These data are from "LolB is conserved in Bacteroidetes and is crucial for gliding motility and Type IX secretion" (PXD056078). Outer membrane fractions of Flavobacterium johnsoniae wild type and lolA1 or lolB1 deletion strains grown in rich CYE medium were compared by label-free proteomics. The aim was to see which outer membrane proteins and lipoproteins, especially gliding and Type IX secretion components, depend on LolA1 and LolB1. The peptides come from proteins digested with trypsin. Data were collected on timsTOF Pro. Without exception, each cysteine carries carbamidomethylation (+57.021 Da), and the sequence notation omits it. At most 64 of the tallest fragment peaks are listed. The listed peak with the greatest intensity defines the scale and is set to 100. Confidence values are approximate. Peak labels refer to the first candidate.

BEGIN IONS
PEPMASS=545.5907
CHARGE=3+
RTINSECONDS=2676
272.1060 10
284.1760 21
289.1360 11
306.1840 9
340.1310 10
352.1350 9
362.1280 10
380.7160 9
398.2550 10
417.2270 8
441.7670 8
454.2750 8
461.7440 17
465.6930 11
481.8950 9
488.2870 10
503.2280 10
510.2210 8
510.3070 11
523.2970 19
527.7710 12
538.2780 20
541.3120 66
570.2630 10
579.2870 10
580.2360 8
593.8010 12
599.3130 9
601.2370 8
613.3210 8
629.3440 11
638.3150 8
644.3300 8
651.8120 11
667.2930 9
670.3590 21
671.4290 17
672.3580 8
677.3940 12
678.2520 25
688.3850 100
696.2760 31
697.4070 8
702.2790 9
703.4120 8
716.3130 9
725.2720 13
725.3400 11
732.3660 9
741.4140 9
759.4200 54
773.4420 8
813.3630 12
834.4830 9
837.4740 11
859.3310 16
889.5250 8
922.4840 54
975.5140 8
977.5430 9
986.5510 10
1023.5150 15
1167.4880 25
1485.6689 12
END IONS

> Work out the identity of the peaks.
284.18  y2 +HK
454.28  y4 +GL
541.31  y5 +S
688.39  y6 +F
759.42  y7 +A
922.48  y8 +Y
461.74  y8(2+)
593.80  y10(2+) +YT
523.30  y5-H2O
741.41  y7-H2O

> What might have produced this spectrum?
WFDYTYAFSGLHK (prob. 0.99)

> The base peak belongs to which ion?
m/z 688.3850 is assigned as y6, that is, the last 6 residues (FSGLHK), charge 1+.

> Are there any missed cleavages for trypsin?
No missed sites.

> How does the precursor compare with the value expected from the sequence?
The calculated m/z comes out at 545.5928, for an error of -3.8 ppm.

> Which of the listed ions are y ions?
y2, y4, y5, y6, y7, y8 and y10.